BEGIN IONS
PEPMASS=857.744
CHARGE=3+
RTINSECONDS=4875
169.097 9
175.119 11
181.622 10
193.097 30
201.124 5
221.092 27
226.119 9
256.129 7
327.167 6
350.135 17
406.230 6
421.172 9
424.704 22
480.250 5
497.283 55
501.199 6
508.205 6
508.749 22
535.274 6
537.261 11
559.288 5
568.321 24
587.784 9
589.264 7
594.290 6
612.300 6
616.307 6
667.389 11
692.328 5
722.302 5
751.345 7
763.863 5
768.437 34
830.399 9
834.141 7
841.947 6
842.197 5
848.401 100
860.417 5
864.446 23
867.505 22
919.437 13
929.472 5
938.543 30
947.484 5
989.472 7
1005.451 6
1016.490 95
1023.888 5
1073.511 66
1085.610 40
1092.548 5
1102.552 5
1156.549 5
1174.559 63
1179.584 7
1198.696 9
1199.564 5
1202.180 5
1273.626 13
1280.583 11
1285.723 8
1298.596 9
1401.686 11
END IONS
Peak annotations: 169.097 = internal-PA | 193.097 = a2 | 201.124 = internal-SL | 221.092 = b2 | 226.119 = internal-GPA | 256.129 = internal-TGP | 327.167 = internal-TGPA | 350.135 = b3 | 406.230 = y4 | 421.172 = b4 | 424.704 = y8^2+ | 508.205 = b5 | 508.749 = y10^2+ | 535.274 = y5 | 537.261 = y11^2+ | 587.784 = y12^2+ | 589.264 = b6-18 | 722.302 = b7 | 751.345 = y7 | 848.401 = y8 | 919.437 = y9 | 1005.451 = b10-18 | 1016.490 = y10 | 1073.511 = y11 | 1156.549 = y12-18 | 1174.559 = y12 | 1273.626 = y13 | 1280.583 = b13-18 | 1298.596 = b13 | 1401.686 = y15
Peptide call: GYEASVDSLTFGAVTGPAPSEETGTK
Estimated confidence: 99%
Runners-up: none found
Monoisotopic mass: 2570.2024 Da | Matched intensity: 60% | Precursor neutral mass: 2570.210 Da | Residues the ladder does not order: G1-Y2, V6-D7, S8-F11, G12-A13, S20-E21, T23-K26

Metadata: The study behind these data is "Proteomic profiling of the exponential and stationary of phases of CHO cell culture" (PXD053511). organism=Cricetulus griseus. Recorded for this sample: strain: CHO-K1GS (non-antibody producing); material: cell pellet; medium: CD FortiCHO with 4 mM L-glutamine; treatment: cycloheximide before harvest; dose: 100 µg/ml for 5 min; time: 96 h (exponential phase). Digestion of the proteins employed trypsin. Tandem mass spectra were obtained on Orbitrap Eclipse by means of HCD fragmentation.